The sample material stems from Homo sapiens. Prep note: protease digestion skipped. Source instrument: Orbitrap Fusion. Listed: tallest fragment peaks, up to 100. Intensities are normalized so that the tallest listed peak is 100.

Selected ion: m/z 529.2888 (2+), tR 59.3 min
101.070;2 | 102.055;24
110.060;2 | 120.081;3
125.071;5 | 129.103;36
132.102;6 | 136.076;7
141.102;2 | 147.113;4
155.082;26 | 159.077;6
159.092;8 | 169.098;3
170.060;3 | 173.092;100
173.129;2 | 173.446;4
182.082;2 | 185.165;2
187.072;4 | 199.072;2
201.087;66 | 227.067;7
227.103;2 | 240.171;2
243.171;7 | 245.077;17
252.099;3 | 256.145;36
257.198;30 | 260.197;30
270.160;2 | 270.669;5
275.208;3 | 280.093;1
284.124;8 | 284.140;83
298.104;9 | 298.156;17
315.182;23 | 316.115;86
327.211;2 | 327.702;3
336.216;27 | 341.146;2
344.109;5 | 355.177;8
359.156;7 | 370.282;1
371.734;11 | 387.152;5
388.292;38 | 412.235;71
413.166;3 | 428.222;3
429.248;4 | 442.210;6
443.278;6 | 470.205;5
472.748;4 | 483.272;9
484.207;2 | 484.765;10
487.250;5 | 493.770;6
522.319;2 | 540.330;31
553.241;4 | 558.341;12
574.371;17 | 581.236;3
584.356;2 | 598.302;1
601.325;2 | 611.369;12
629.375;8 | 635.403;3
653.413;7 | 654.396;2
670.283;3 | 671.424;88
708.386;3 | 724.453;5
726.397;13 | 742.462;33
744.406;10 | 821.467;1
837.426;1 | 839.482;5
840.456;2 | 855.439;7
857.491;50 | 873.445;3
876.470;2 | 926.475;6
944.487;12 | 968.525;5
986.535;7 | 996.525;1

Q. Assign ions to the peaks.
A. y1 at 132.102 | y2 at 260.197 | y3 at 388.292 | y4 at 574.371 | y5 at 671.424 | y5++ at 336.216 | y6 at 742.462 | y6++ at 371.734 | y7 at 857.491 | y7++ at 429.248 | y8 at 986.535 | y8++ at 493.770 | b2 at 201.087 | b3 at 316.115 | b4 at 387.152 | b5 at 484.207 | b6 at 670.283 | b8 at 926.475 | y2-NH3 at 243.171 | y3-H2O at 370.282 | y5-NH3 at 654.396 | y5-NH3++ at 327.702 | y7-H2O at 839.482 | y7-NH3 at 840.456 | y8-H2O at 968.525 | y8-H2O++ at 484.765 | b3-H2O at 298.104 | a2 at 173.092 | a4 at 359.156 | int. AP-CO at 141.102 | int. DA-CO at 159.077 | int. AP at 169.098 | int. DA at 187.072 | int. ED-H2O at 227.067 | int. ED at 245.077 | int. PW-CO at 256.145 | int. KK at 257.198 | int. DAP at 284.124 | int. PW at 284.140 | int. WK at 315.182 | int. APW at 355.177 | int. PWK at 412.235 | int. EDAP at 413.166 | int. WKK at 443.278 | int. DAPW at 470.205 | int. APWK at 483.272 | int. PWKK at 540.330 | imm(E) at 102.055 | imm(W) at 159.092

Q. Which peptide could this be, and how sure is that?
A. AEDAPWKKI
Assignment confidence: secure, 99%